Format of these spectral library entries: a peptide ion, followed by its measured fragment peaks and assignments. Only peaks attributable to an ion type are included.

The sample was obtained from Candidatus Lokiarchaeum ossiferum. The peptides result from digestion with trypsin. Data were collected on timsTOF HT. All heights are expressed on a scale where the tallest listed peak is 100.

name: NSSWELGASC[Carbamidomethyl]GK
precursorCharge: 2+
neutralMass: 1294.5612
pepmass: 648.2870
peakList:
- [202.079, 14, "b2+"]
- [364.169, 6, "y3+"]
- [403.161, 15, "internal-SWE"]
- [451.199, 18, "y4+"]
- [475.189, 12, "b4+"]
- [579.253, 100, "y6+"]
- [586.224, 7, "b5-H2O+"]
- [587.214, 11, "b5-NH3+"]
- [591.264, 10, "y11++"]
- [604.226, 9, "b5+"]
- [639.282, 12, "precursor-H2O++"]
- [639.782, 26, "precursor-NH3++"]
- [692.339, 90, "y7+"]
- [699.307, 14, "b6-H2O+"]
- [803.372, 11, "y8-H2O+"]
- [821.384, 53, "y8+"]
- [1007.459, 55, "y9+"]
- [1094.499, 17, "y10+"]
- [1181.523, 8, "y11+"]
Estimated probability: 99%

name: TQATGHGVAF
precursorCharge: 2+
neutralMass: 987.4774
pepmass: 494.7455
peakList:
- [230.110, 5, "b2+"]
- [237.119, 5, "y2+"]
- [296.136, 5, "internal-TGH"]
- [318.148, 6, "b7-H2O++"]
- [367.174, 10, "internal-ATGH"]
- [376.692, 11, "b8++"]
- [403.197, 3, "b9-H2O++"]
- [403.689, 3, "b9-NH3++"]
- [435.218, 11, "y9-H2O++"]
- [530.277, 8, "y5+"]
- [587.295, 17, "y6+"]
- [635.287, 3, "b7-H2O+"]
- [653.308, 14, "b7+"]
- [688.342, 30, "y7+"]
- [741.369, 19, "y8-H2O+"]
- [752.369, 26, "b8+"]
- [759.379, 100, "y8+"]
- [823.402, 23, "b9+"]
- [870.408, 3, "y9-NH3+"]
- [887.441, 5, "y9+"]
Estimated probability: 99%